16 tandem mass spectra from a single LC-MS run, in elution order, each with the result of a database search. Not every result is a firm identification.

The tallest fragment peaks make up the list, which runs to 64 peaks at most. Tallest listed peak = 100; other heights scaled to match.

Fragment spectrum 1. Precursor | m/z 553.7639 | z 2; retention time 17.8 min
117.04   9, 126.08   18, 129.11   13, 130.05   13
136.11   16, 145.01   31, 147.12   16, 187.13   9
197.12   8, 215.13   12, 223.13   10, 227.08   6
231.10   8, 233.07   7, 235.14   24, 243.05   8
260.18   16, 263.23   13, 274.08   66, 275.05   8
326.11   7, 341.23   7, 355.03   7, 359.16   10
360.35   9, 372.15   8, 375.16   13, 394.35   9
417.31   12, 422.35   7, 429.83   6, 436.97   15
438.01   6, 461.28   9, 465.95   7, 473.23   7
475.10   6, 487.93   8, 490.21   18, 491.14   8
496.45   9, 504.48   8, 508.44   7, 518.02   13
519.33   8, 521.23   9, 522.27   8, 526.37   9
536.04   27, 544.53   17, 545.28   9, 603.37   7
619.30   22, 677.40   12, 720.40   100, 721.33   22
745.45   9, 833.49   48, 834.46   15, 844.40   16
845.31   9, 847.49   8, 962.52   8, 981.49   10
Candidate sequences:
1. SGEITEDDLK [confident]
PTMs: none | Cleavages seen: 8 of 9
Fragment annotation:
a2	117.04
y1-H2O	129.11
b2	145.01
y1	147.12
y2	260.18
b3	274.08
a4	359.16
y3	375.16
y7^2	417.31
y4-NH3	473.23
y4	490.21
y4 isotope	491.14
y5	619.30
y6	720.40
y6 isotope	721.33
y7	833.49
y7 isotope	834.46
b8	847.49
y8	962.52

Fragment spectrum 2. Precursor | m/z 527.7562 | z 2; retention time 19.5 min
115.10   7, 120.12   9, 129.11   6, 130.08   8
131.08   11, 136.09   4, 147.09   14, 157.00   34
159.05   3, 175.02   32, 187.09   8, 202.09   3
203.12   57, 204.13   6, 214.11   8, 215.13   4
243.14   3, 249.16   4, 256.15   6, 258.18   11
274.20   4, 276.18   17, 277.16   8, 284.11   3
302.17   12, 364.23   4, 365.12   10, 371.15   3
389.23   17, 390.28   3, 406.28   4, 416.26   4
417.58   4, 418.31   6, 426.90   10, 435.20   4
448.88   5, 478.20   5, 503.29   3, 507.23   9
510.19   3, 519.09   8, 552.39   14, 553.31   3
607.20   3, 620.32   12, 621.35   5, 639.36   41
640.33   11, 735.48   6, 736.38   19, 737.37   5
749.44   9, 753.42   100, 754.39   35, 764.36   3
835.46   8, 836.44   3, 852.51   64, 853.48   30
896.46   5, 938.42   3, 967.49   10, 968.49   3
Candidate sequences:
1. SDVNSYLEK [confident]
PTMs: none | Cleavages seen: 8 of 8
Fragment annotation:
y1-H2O	129.11
y1-NH3	130.08
immonium Y	136.09
y1	147.09
a2	175.02
b2	203.12
y2-H2O	258.18
a3	274.20
y2	276.18
b3-H2O	284.11
b3	302.17
y3	389.23
y3 isotope	390.28
b4	416.26
y7^2	426.90
b5	503.29
prec-H2O^2	519.09
y4	552.39
y4 isotope	553.31
y5	639.36
y5 isotope	640.33
y6-H2O	735.48
y6-NH3	736.38
y6-NH3 isotope	737.37
y6	753.42
y6 isotope	754.39
y7-NH3	835.46
y7-NH3 isotope	836.44
y7	852.51
y7 isotope	853.48
y8	967.49
y8 isotope	968.49

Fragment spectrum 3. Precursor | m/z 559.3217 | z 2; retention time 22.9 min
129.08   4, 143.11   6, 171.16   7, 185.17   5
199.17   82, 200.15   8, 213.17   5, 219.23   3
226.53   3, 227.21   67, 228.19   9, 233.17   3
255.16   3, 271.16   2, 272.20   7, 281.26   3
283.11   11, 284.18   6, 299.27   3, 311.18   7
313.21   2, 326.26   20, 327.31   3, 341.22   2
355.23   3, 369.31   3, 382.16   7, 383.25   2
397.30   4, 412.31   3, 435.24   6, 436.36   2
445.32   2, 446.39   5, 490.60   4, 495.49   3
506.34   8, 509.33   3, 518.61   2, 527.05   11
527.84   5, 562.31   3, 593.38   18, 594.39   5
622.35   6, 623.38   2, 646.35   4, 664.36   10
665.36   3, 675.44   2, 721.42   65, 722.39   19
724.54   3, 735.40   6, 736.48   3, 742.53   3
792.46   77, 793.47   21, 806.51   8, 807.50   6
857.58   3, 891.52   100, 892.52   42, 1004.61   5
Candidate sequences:
1. IIVAGASAYPR [possible]
2. LIVAGASAYPR [possible]
These differ only by I and L, which have the same mass.
Fragment annotation, taking the likeliest candidate:
a2	199.17
b2	227.21
y2-NH3	255.16
y2	272.20
b3	326.26
a4	369.31
b4	397.30
y3	435.24
y4	506.34
y5	593.38
y6-H2O	646.35
y6	664.36
y7	721.42
y7 isotope	722.39
y8	792.46
y8 isotope	793.47
y9	891.52
y9 isotope	892.52
y10	1004.61

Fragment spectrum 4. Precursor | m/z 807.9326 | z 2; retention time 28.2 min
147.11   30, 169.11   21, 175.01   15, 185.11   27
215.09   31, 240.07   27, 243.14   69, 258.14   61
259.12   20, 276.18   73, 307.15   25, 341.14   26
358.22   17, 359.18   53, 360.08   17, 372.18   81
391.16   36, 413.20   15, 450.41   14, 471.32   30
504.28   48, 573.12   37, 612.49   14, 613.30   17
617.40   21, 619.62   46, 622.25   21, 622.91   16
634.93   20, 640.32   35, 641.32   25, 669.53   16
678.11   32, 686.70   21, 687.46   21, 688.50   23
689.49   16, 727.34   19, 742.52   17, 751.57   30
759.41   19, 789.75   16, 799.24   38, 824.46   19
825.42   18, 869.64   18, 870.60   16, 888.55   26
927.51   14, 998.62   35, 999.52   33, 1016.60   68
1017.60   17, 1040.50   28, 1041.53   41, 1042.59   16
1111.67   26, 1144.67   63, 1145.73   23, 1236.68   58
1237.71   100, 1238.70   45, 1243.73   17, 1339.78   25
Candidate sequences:
1. IEEVKQEAAILDEK [confident]
PTMs: none | Cleavages seen: 13 of 13
Fragment annotation:
y1	147.11
a2	215.09
b2	243.14
y2-H2O	258.14
y2	276.18
b3	372.18
y3	391.16
b4	471.32
y4	504.28
y10^2	573.12
y5	617.40
y6	688.50
b6	727.34
y13^2	751.57
y7	759.41
prec-H2O^2	799.24
y8	888.55
b8	927.51
b9	998.62
y9	1016.60
y9 isotope	1017.60
b10	1111.67
y10	1144.67
y10 isotope	1145.73
y11	1243.73
b12	1339.78

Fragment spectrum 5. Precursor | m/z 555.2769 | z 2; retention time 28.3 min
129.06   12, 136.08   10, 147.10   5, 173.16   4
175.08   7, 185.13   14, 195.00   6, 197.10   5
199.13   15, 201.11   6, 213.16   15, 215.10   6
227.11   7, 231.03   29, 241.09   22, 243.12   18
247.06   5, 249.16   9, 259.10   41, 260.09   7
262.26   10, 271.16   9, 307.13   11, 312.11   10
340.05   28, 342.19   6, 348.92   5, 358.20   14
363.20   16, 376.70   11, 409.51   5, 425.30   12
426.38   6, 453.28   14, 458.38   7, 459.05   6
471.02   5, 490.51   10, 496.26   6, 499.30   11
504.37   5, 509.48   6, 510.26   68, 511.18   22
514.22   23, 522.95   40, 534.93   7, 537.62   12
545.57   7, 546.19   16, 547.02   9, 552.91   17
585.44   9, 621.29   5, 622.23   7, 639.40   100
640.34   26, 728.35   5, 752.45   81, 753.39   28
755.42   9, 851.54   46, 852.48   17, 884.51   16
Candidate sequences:
1. EEVLEFTSR [confident]
PTMs: none | Cleavages seen: 7 of 8
Fragment annotation:
y1	175.08
b2-H2O	241.09
b2	259.10
y2	262.26
b3	358.20
y3	363.20
y6^2	376.70
b4-H2O	453.28
y4	510.26
y4 isotope	511.18
prec-H2O^2	546.19
y5-H2O	621.29
y5-NH3	622.23
y5	639.40
y5 isotope	640.34
y6	752.45
y6 isotope	753.39
y7	851.54
y7 isotope	852.48

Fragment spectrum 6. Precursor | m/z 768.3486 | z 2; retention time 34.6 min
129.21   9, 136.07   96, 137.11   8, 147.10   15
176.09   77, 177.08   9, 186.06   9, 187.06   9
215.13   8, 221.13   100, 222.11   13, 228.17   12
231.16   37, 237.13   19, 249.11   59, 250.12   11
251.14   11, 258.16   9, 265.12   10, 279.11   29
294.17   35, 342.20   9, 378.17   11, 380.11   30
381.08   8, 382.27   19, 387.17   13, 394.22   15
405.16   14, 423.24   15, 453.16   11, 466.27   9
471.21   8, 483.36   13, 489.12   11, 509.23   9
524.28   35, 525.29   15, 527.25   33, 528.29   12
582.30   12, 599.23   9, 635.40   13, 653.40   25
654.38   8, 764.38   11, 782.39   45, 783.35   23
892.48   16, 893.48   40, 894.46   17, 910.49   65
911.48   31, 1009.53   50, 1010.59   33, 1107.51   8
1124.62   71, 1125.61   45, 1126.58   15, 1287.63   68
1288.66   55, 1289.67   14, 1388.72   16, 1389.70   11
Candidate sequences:
1. FTYDVQEETEFK [confident]
PTMs: none | Cleavages seen: 11 of 11
Fragment annotation:
y1-H2O	129.21
immonium Y	136.07
y1	147.10
a2	221.13
b2-H2O	231.16
b2	249.11
y2	294.17
b3-H2O	394.22
y3-H2O	405.16
y3	423.24
b4-H2O	509.23
y4	524.28
y4 isotope	525.29
b4	527.25
b4 isotope	528.29
y5-H2O or y10-H2O^2	635.40
y5	653.40
y5 isotope	654.38
y6-H2O	764.38
y6	782.39
y6 isotope	783.35
y7-H2O	892.48
y7	910.49
y7 isotope	911.48
y8	1009.53
y8 isotope	1010.59
y9-NH3	1107.51
y9	1124.62
y9 isotope	1125.61
y10	1287.63
y10 isotope	1288.66
y11	1388.72

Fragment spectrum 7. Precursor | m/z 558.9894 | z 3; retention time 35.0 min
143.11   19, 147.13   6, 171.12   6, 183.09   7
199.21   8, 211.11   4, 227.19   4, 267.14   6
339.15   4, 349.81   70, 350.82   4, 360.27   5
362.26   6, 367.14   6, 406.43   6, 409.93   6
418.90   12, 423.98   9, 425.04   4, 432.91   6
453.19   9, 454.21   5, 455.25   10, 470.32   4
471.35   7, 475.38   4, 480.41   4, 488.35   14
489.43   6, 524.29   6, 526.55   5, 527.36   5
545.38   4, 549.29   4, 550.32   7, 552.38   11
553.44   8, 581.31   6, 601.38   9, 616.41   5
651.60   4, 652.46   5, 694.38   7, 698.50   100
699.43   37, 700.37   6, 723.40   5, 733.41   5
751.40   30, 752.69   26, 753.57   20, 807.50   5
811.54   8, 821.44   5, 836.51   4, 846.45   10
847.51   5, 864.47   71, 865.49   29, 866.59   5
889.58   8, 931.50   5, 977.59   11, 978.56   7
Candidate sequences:
1. GLTGEHGVIIPIQNVK [confident]
PTMs: none | Cleavages seen: 9 of 15
Fragment annotation:
a2	143.11
y1	147.13
b2	171.12
y6^2	349.81
y3	360.27
b9-H2O^2	423.98
b9^2	432.91
y4-H2O	470.32
y4	488.35
y5	601.38
b7	652.46
y6	698.50
y6 isotope	699.43
b8-H2O	733.41
b8	751.40
y7	811.54
b9-H2O	846.45
b9-H2O isotope	847.51
b9	864.47
b9 isotope	865.49
b10	977.59
b10 isotope	978.56

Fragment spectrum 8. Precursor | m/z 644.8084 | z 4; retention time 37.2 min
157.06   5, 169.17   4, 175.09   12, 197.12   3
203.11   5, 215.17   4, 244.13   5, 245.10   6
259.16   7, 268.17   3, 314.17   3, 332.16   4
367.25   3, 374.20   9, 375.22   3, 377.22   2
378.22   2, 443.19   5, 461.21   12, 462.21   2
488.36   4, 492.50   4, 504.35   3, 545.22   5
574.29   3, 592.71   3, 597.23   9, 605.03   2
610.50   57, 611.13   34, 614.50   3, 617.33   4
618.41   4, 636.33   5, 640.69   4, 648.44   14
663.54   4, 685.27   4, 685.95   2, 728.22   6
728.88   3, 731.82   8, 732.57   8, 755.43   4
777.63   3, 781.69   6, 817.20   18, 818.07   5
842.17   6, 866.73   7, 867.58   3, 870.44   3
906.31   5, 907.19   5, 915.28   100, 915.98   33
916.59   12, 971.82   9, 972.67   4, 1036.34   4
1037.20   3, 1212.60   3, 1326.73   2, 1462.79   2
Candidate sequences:
1. SSSDEEIPVAVHINDIDHNEVEK [confident]
PTMs: none | Cleavages seen: 13 of 22
Fragment annotation:
b2-H2O	157.06
b2	175.09
b3-H2O	244.13
y2-NH3	259.16
b4	377.22
y6^2	378.22
y4	504.35
y16^3	610.50
y5	618.41
y17^3	648.44
y11^2	663.54
y12^2	731.82
y6	755.43
y14^2	817.20
y15^2	866.73
y7	870.44
y16^2	915.28
a9	916.59
y17^2	971.82
y10	1212.60
y12	1462.79

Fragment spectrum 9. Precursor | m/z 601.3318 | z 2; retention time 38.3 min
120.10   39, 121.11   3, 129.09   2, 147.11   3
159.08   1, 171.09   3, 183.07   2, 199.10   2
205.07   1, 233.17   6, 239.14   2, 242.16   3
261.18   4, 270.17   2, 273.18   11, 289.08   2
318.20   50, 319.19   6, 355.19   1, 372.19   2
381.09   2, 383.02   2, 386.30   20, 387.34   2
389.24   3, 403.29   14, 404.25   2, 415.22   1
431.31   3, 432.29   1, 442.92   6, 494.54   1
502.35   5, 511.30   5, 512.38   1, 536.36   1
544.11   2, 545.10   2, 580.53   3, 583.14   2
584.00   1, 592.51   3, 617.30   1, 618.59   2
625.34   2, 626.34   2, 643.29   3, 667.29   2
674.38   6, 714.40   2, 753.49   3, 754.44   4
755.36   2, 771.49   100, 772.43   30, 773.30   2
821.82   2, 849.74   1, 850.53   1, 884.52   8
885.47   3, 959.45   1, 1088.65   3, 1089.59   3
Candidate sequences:
1. LGFLPGDLQNK [confident]
PTMs: none | Cleavages seen: 9 of 10
Fragment annotation:
immonium F	120.10
y1-H2O	129.09
y1	147.11
b2	171.09
y2	261.18
b3	318.20
y7^2	386.30
y3	389.24
a4	403.29
b4	431.31
y8^2	442.92
y4	502.35
b5-NH3	511.30
b5-NH3 isotope	512.38
prec-H2O^2	592.51
y6	674.38
y7-H2O	753.49
y7-NH3	754.44
y7-NH3 isotope	755.36
y7	771.49
y7 isotope	772.43
y8	884.52
y8 isotope	885.47
y10	1088.65

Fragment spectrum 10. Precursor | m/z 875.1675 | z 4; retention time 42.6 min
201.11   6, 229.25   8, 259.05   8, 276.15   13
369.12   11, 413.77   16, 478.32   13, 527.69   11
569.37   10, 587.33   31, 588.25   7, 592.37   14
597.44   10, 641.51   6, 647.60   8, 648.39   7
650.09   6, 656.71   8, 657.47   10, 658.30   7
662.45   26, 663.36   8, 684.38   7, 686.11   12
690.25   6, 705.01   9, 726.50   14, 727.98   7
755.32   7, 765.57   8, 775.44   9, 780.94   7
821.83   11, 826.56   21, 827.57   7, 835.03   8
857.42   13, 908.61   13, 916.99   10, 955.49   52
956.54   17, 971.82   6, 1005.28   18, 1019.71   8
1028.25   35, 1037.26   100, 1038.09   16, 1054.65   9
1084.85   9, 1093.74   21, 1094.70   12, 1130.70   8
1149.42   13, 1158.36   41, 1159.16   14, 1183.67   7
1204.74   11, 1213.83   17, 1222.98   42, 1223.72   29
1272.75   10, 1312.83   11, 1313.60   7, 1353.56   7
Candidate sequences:
1. KEESIPAAEVEELPNEHVEEM(ox)TNTIGESIKE [probable]
PTMs: oxidation on M21 | Cleavages seen: 12 of 30
Fragment annotation:
y2-NH3	259.05
y2	276.15
b3-H2O or b7-H2O^2	369.12
b8^2	413.77
b9^2	478.32
b5-H2O	569.37
b5	587.33
b5 isotope	588.25
b11^2	592.37
y6	662.45
y6 isotope	663.36
b6	684.38
b7	755.32
y7	775.44
b8	826.56
b8 isotope	827.57
b24^3	908.61
b9	955.49
b9 isotope	956.54
y18-H2O^2	1028.25
y18^2 or b28^3	1037.26
b10	1054.65
y19^2	1093.74
b20^2	1130.70
y20^2	1158.36
b11	1183.67
y21^2	1222.98

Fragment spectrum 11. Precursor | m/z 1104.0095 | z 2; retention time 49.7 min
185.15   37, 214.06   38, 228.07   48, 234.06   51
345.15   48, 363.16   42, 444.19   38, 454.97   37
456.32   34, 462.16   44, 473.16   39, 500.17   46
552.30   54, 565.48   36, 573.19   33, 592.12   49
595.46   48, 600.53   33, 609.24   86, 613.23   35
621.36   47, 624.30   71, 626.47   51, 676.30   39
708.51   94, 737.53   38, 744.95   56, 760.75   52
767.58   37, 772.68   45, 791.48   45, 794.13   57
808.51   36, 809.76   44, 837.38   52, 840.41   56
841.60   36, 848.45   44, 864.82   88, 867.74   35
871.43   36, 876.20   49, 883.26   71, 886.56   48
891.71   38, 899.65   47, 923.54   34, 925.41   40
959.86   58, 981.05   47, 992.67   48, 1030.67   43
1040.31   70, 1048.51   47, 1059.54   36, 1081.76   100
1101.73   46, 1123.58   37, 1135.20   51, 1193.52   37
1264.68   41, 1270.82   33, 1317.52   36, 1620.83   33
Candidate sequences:
1. IMYQNM(ox)NQSPFEVFVESK [likely]
2. IM(ox)YQNMNQSPFEVFVESK [unlikely]
These differ only in where the modification sits.
Fragment annotation, taking the likeliest candidate:
y2	234.06
y3	363.16
y4	462.16
y5	609.24
y7	837.38

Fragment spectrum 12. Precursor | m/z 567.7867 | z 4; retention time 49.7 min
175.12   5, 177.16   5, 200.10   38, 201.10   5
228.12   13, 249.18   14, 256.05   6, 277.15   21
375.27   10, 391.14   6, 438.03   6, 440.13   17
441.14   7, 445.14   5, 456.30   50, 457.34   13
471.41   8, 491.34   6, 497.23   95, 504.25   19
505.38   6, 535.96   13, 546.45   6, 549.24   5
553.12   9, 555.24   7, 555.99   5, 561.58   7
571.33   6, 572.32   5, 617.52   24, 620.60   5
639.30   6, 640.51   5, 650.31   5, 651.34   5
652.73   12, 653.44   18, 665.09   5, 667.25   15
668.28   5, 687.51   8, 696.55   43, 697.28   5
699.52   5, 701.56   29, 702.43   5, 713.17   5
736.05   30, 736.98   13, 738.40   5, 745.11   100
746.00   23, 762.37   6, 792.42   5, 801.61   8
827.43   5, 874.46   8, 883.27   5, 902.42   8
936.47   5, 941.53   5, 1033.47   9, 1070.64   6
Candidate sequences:
1. NIFEYLPSAYENGAKDPIAR [confident]
PTMs: none | Cleavages seen: 15 of 19
Fragment annotation:
y1	175.12
a2	200.10
b2	228.12
b3	375.27
y4	456.30
y4 isotope	457.34
y9^2	471.41
y14^3	497.23
b4	504.25
b4 isotope	505.38
y10^2	535.96
y5	571.33
y11^2	617.52
a5	639.30
b5-NH3	650.31
y12^2	652.73
b5	667.25
b5 isotope	668.28
y13-H2O^2	687.51
y13^2	696.55
y6	699.52
y14-H2O^2	736.05
y14^2	745.11
b6-H2O	762.37
y15^2	801.61
y8	827.43
a8	936.47
y9	941.53
y10	1070.64

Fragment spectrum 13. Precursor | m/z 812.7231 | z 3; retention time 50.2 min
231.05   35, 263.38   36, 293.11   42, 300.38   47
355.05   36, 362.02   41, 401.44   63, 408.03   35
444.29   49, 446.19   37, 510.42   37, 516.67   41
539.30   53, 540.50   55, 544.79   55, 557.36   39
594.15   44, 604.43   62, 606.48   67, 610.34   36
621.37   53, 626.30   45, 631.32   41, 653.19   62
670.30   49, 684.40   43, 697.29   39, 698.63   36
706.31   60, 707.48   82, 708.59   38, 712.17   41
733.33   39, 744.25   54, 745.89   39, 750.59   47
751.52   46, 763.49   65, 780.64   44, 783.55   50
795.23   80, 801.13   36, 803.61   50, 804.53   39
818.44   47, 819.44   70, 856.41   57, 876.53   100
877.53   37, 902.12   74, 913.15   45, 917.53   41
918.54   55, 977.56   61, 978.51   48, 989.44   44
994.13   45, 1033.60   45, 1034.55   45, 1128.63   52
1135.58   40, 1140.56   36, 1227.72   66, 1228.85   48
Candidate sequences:
1. LSDQINFVYESYTGITNETNK [confident]
PTMs: none | Cleavages seen: 10 of 20
Fragment annotation:
b4	444.29
b5	557.36
y6	706.31
b7	818.44
y7	819.44
y8	876.53
y8 isotope	877.53
b8	917.53
y9	977.56
y9 isotope	978.51
y10	1140.56
y11	1227.72
y11 isotope	1228.85

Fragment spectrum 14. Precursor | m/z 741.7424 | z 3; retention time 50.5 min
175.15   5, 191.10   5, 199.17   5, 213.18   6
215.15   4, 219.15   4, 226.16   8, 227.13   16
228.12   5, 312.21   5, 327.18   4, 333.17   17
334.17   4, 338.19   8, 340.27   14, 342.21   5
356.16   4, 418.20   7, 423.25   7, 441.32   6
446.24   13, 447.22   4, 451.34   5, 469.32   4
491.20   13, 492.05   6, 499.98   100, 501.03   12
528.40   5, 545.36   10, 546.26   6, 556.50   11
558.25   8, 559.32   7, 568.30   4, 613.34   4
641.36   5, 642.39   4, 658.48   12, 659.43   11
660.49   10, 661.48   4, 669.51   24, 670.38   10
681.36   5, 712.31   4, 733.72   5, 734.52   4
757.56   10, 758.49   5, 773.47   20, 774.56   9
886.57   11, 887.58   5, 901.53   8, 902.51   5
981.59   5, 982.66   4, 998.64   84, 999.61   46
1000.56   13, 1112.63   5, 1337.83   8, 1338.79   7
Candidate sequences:
1. AFNIVLVEPEIPQNTGNIVR [confident]
PTMs: none | Cleavages seen: 14 of 19
Fragment annotation:
y1	175.15
a2	191.10
b2	219.15
b3	333.17
b4	446.24
b4 isotope	447.22
y8^2	451.34
y9^2	499.98
b5-NH3	528.40
b5	545.36
y10^2	556.50
y5	558.25
b11^2	613.34
b6	658.48
y6	659.43
y12^2	669.51
b7	757.56
b7 isotope	758.49
y7	773.47
y7 isotope	774.56
b8	886.57
b8 isotope	887.58
y8	901.53
y8 isotope	902.51
y9-NH3	981.59
y9	998.64
y9 isotope	999.61
b10	1112.63
y12	1337.83
y12 isotope	1338.79

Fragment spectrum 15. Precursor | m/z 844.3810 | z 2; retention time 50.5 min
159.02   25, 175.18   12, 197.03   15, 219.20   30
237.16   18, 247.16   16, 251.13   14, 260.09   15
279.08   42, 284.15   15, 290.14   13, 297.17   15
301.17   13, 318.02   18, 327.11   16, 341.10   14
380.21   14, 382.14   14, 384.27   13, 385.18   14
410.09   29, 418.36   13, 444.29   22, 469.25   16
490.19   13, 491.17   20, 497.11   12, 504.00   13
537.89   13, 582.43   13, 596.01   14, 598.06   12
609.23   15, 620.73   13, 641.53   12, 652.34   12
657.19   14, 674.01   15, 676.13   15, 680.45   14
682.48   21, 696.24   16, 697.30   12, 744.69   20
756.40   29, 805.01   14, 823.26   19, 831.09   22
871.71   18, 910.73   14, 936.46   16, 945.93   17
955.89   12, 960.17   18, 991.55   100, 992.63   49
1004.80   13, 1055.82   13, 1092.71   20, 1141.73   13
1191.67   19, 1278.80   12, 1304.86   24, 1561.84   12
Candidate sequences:
1. YDMWTPAWNASFAK [probable]
PTMs: none | Cleavages seen: 5 of 13
Fragment annotation:
immonium W	159.02
a2	251.13
b2	279.08
a3	382.14
b3	410.09
b4	596.01
y7	823.26
y9	991.55
y9 isotope	992.63
y10	1092.71
y11	1278.80

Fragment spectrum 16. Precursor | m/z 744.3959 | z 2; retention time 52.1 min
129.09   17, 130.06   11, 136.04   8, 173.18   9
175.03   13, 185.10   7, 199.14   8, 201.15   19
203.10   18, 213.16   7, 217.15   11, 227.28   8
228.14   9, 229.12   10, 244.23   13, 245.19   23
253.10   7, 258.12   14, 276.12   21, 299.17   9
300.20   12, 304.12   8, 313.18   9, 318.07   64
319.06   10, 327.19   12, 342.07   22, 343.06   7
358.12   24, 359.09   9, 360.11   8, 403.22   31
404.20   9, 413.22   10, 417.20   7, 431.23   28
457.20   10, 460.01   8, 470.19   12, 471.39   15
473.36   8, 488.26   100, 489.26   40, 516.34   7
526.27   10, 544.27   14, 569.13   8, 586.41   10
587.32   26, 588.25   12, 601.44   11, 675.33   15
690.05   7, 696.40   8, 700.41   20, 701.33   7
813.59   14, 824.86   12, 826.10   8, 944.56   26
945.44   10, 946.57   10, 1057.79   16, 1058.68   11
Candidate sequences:
1. MADIIMILVPDEK [confident]
PTMs: none | Cleavages seen: 9 of 12
Fragment annotation:
y1-H2O	129.09
a2	175.03
b2-H2O	185.10
b2	203.10
y2-H2O	258.12
y2	276.12
b3-H2O	300.20
b3	318.07
a4	403.22
b4-H2O	413.22
b4	431.23
y4-H2O	470.19
y4	488.26
y4 isotope	489.26
a5	516.34
b5-H2O	526.27
b5	544.27
y5	587.32
y5 isotope	588.25
b6	675.33
y6	700.41
y6 isotope	701.33
y7	813.59
y8	944.56
y8 isotope	945.44

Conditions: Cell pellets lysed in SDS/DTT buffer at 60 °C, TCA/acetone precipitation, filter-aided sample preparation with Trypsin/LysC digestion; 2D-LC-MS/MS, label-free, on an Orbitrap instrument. Recorded for this sample: organism: Ruminiclostridium cellulolyticum + Desulfovibrio vulgaris + Methanospirillum hungatei + Methanosaeta concilii; strain: H10 + Hildenborough + JF-1 + GP6; material: cells (quad-culture cell pellet); medium: modified VM medium with 10 g/L cellulose. The sample was digested using trypsin. Fragmentation: HCD; instrument: LTQ Orbitrap Elite. Fragment masses are of low resolution, good to about 0.5 m/z.